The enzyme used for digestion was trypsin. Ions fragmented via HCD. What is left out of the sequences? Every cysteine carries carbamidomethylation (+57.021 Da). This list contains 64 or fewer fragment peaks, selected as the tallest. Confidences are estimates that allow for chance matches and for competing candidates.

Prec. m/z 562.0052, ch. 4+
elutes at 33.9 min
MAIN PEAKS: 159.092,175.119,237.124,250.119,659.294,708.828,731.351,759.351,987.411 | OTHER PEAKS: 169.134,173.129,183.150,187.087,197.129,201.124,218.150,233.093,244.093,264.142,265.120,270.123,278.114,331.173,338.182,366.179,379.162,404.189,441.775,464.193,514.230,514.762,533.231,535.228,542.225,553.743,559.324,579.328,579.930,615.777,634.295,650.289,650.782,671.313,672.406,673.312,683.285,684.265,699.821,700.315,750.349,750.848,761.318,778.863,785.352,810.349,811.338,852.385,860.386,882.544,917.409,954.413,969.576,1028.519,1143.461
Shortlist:
- TYNYWTVSSRPENNENDR, 99%
PTMs: none
Monoisotopic mass: 2243.9832 Da
Matched intensity: 71%
Bonds covered: 12 of 17
Stretches of unproven order: T1-Y2, S9-R10, P11-E12, N16-D17
Annotated peaks: y1 = 175.119; y3 = 404.189; y4 = 533.231; y6 = 761.318; y8 = 987.411; y10 2+ = 615.777; y11 2+ = 659.294; y12 2+ = 708.828; y13 2+ = 759.351; y14 2+ = 852.385; b2 = 265.120; b3 = 379.162; b4 = 542.225; y11-H2O 2+ = 650.289; y11-NH3 2+ = 650.782; y12-H2O 2+ = 699.821; y12-NH3 2+ = 700.315; y13-H2O 2+ = 750.349; b6-H2O = 811.338; a2 = 237.124; a4 = 514.230; int(TV-CO) = 173.129; int(TV) = 201.124; int(EN) = 244.093; int(YN-CO) = 250.119; int(YN) = 278.114; int(SSR) = 331.173; int(NYW) = 464.193; imm W = 159.092; y13-H2O 2+ M+1 = 750.848
Probably mixed in: GPSPILSTVPR/2 at m/z 562.33, with y5 = 559.324; y6 = 672.406; y8 = 882.544; y9 = 969.576